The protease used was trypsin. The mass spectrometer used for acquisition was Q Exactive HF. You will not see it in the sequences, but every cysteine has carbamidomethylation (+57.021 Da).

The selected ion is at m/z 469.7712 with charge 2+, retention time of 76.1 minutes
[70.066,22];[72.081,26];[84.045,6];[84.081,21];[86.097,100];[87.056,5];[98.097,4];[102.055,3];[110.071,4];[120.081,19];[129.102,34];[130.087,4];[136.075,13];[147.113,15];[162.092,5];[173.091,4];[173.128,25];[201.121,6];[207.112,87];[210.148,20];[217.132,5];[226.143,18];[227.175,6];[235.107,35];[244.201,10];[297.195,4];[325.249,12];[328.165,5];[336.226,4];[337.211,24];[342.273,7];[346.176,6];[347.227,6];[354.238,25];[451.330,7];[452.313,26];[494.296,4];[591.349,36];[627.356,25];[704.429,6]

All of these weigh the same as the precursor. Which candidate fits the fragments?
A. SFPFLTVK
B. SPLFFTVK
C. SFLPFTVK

C fits best. Matching the b and y ions to the spectrum gives 4 for A, 3 for B and 6 for C.

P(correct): 99%
What each peak is:
  70.07 immonium P
  72.08 immonium V
  84.08 immonium K-NH3
  86.10 immonium L/I
  120.08 immonium F
  129.10 y1-H2O
  130.09 y1-NH3
  147.11 y1
  173.13 internal-TV-CO
  201.12 internal-TV
  207.11 a2
  235.11 b2
  328.17 internal-PFT-H2O
  346.18 internal-PFT
  347.23 y3
  494.30 y4
  591.35 y5
  704.43 y6